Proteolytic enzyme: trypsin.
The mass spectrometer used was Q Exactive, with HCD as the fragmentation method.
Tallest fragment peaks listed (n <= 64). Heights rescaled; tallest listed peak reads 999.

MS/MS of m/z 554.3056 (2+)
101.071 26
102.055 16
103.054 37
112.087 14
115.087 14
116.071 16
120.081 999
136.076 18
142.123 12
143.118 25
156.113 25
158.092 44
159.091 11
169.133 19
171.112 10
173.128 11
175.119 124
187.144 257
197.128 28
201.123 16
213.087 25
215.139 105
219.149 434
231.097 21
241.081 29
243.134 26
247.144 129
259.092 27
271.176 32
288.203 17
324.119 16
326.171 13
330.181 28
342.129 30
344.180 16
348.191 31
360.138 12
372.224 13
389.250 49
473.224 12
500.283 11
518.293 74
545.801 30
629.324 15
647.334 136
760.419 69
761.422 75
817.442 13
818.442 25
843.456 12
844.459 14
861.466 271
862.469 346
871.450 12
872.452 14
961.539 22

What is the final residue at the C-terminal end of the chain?
Residue: arginine (R).

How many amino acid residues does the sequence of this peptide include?
Peptide length = 9 residues.

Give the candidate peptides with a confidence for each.
FVTLEETIR
Match probability: 99%

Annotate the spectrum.
120.081: Imm-F
219.149: a2
861.466: y7
187.144: internal TL-CO
647.334: y5
247.144: b2
175.119: y1
215.139: internal TL
518.293: y4
760.419: y6
389.250: y3
158.092: y1-NH3
271.176: y2-NH3
348.191: b3
342.129: internal EET-H2O
241.081: internal EE-H2O
330.181: b3-H2O
197.128: internal TL-H2O
259.092: internal EE
243.134: internal LE
213.087: internal ET-H2O
231.097: internal ET
288.203: y2
344.180: internal TLE
102.055: Imm-E
201.123: internal VT
629.324: y5-H2O
112.087: Imm-R-NH3
326.171: internal TLE-H2O
372.224: y3-NH3
360.138: internal EET
843.456: y7-H2O
473.224: internal TLEE
173.128: internal VT-CO
500.283: y4-H2O

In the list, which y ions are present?
y1, y2, y3, y4, y5, y6 and y7.

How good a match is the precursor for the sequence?
From the calculated m/z, 554.3059, an error of -0.5 ppm follows.